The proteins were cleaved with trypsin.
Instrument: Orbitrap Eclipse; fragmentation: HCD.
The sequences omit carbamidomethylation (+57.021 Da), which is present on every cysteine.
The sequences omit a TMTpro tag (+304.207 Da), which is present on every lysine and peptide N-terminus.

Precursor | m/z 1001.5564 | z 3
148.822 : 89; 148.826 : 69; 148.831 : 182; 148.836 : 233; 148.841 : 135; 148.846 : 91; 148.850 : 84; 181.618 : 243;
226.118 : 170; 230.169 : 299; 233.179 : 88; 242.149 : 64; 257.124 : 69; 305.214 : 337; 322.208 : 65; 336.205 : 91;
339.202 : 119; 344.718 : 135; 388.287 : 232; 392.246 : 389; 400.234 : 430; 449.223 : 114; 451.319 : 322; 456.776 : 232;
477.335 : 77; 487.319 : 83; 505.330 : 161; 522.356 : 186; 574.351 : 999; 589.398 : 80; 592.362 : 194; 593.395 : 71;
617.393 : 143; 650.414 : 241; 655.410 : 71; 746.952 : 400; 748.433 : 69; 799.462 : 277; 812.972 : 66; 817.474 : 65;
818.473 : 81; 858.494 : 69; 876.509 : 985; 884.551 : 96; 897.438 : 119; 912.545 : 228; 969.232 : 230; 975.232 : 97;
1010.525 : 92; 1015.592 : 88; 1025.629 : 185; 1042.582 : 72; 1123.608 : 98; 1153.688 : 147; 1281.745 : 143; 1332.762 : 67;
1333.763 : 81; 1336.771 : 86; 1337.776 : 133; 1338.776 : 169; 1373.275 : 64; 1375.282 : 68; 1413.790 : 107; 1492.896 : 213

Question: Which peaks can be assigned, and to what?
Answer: y1+ +K at 451.32, y2+ +A at 522.36, y3+ +A at 593.40, y4+ +G at 650.41, y6+ +PE at 876.51, y9+ +PSK at 1492.90, y9++ at 746.95, b1+ +S at 392.25, b2+ +L at 505.33, b5+ +S(ph)PQ at 897.44, b6+ +L at 1010.53, b7+ +L at 1123.61, y6-H2O+ at 858.49, b2-H2O+ at 487.32, b3-H3PO4+ at 574.35, b5-H3PO4+ at 799.46, b6-H3PO4+ at 912.55, b7-H3PO4+ at 1025.63, b8-H3PO4+ at 1153.69, b9-H3PO4+ at 1281.75, a2+ at 477.34, internal PQ at 226.12, internal QL at 242.15, internal QQ at 257.12, internal PQL at 339.20, internal PSK at 617.39, internal MPSK at 748.43, intact tag at 305.21

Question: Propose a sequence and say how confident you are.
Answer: SLS(ph)PQLLQQMPSKPEGAAK, 0.99

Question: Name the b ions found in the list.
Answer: b1, b2, b5, b6 and b7.

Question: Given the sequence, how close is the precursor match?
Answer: Since the calculated m/z is 1001.5571, the error works out to -0.7 ppm.

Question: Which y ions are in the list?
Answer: y1, y2, y3, y4, y6 and y9.